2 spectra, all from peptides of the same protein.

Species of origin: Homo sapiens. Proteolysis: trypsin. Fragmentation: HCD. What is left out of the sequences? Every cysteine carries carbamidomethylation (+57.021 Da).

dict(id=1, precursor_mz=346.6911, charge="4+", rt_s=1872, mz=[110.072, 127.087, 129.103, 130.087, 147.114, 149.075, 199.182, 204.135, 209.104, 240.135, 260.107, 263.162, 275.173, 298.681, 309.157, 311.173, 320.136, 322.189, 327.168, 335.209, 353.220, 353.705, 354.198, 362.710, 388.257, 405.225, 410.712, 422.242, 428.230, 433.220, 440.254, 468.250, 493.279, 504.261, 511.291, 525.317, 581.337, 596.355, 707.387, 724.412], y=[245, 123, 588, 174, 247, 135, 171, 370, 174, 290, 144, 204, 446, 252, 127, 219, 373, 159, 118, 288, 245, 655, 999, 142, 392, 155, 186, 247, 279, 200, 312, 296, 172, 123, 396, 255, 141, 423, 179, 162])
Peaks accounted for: y1 (147.11) | y2 (204.14) | y3 (275.17) | y4 (388.26) | y5 (525.32) | y5 2+ (263.16) | y6 (596.36) | y6 2+ (298.68) | y7 (724.41) | y7 2+ (362.71) | y8 2+ (428.23) | y1-H2O (129.10) | y1-NH3 (130.09) | y7-NH3 (707.39) | b2-H2O (240.14) | b3-H2O (353.22) | b4-H2O (440.25) | b5-H2O (511.29) | internal AH (209.10) | internal MQ (260.11) | internal AHL (322.19) | Imm-H (110.07)
Plausible peptides:
1. EKLSAMQAHLAGK	very high

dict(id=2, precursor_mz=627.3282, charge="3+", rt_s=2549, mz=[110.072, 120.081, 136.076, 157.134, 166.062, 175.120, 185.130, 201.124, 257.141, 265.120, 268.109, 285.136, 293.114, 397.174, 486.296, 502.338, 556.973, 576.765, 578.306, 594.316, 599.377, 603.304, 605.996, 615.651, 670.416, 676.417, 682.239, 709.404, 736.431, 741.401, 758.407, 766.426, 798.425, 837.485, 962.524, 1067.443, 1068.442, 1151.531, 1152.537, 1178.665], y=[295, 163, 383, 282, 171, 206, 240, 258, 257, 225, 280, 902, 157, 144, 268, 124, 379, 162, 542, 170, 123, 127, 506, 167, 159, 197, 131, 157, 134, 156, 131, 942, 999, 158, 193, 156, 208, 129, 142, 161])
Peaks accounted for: y1 (175.12) | y4 (502.34) | y6 (736.43) | y7 (837.49) | y10 (1178.67) | y12 2+ (741.40) | y13 2+ (798.43) | y14 3+ (578.31) | b2 (285.14) | y12-CH4SO 2+ (709.40) | y13-CH4SO 2+ (766.43) | a2 (257.14) | precursor-CH4SO 3+ (606.00) | Imm-H (110.07) | Imm-F (120.08) | Imm-Y (136.08)
Plausible peptides:
1. FHNM(ox)RPPFTYATLIR	very high

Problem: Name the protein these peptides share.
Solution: Forkhead box protein P3 (FOXP3, Q9BZS1).

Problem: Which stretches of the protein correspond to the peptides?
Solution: EKLSAMQAHLAGK (251-263), FHNMRPPFTYATLIR (333-347).

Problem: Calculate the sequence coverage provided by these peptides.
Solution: Of the 431 residues in the protein, the peptides cover 28, or 6%.